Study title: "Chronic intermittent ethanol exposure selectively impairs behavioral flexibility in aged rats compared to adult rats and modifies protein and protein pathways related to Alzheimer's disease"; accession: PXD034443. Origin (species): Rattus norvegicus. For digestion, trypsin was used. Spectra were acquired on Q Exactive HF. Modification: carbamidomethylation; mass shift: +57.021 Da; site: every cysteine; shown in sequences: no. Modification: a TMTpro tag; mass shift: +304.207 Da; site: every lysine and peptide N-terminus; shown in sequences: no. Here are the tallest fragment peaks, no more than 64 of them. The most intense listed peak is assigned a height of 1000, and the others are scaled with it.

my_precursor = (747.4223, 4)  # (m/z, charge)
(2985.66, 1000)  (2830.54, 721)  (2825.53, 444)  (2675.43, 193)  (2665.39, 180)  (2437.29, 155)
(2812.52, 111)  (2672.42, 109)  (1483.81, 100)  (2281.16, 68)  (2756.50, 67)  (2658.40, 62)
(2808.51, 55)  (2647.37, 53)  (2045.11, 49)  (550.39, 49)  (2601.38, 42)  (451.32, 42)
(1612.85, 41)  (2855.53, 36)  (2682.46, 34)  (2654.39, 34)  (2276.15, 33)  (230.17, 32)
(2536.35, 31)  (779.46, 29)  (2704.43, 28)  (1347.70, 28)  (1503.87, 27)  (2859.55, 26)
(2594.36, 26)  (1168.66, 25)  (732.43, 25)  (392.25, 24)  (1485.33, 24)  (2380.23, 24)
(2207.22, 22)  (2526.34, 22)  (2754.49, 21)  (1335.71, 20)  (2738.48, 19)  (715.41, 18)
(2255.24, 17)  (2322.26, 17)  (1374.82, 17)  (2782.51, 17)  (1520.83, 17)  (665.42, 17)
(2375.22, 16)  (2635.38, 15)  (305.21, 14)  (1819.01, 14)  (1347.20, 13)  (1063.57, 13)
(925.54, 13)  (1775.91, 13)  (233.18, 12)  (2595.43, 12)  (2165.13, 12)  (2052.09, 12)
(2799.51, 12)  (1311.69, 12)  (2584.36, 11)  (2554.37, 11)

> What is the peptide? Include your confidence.
SPSRPLPEVTDEYKNDVK
Chance of being right: 99%

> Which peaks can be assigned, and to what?
  305.21 whole tag
  392.25 b1+
  451.32 y1+
  550.39 y2+
  665.42 y3+
  715.41 b4-NH3+
  732.43 b4+
  779.46 y4+
  925.54 b6-NH3+
  1168.66 b8+
  1374.82 y6+
  1483.81 b11+
  1503.87 y7+
  1612.85 b12+
  1775.91 b13+
  1819.01 y10+
  2045.11 y12+
  2255.24 y14+
  2322.26 b15+
  2437.29 b16+
  2536.35 b17+
  2595.43 y17+

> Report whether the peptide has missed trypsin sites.
Missed cleavages: 1; C-terminal to K14.

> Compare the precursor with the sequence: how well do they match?
Calculation gives m/z 747.4221, hence an error of +0.3 ppm.

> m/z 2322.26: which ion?
mz=2322.26; ion=b15+; description=the first 15 residues (SPSRPLPEVTDEYKN), charge 1+